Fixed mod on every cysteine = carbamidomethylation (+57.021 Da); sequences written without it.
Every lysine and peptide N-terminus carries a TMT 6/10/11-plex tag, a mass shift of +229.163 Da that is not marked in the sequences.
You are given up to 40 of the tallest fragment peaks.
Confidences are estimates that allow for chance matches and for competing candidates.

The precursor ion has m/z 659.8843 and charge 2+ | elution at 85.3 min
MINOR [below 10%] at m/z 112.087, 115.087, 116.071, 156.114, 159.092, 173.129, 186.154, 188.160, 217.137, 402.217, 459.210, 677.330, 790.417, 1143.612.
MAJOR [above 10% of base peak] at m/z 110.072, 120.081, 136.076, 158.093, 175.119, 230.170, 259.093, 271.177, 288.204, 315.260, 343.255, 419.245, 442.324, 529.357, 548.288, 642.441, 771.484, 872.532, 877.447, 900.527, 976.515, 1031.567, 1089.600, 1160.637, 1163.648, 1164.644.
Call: IVSIEEMLR
Reliability: confident, 99%
Could also be: n/a
Modified residues: only the fixed ones
Molecular formula: C55[13C]4H104N13[15N]O17S
Monoisotopic mass: 1317.7529 Da
Bonds covered: 8 of 8
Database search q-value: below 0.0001
Protein: NADPH:adrenodoxin oxidoreductase, mitochondrial (dare, Q9V3T9)
Position in protein: 454-462
Observed mass: 1317.754 Da
Fragment annotation: 175.119 [y(1)] | 288.204 [y(2)] | 419.245 [y(3)] | 548.288 [y(4)] | 677.330 [y(5)] | 790.417 [y(6)] | 877.447 [y(7)] | 976.515 [y(8)] | 343.255 [b(1)] | 442.324 [b(2)] | 529.357 [b(3)] | 642.441 [b(4)] | 771.484 [b(5)] | 900.527 [b(6)] | 1031.567 [b(7)] | 158.093 [y(1)-NH3] | 271.177 [y(2)-NH3] | 402.217 [y(3)-NH3] | 315.260 [a(1)] | 872.532 [a(6)] | 259.093 [int. EE] | 459.210 [int. SIEE] | 112.087 [Imm-R-NH3] | 230.170 [whole tag]

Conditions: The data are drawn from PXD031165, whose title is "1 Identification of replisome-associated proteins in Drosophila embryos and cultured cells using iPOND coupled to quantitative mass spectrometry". Source organism: Drosophila melanogaster. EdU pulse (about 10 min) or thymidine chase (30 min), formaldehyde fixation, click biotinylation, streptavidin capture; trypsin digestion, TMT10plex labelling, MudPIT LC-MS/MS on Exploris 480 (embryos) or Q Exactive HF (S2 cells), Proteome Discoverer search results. Sample details: extract: iPOND streptavidin pull-down of EdU-labelled nascent chromatin; multiplexed conditions: EdU pulse and thymidine chase replicates. Enzymatic digestion was performed using trypsin. Spectra were acquired by HCD fragmentation.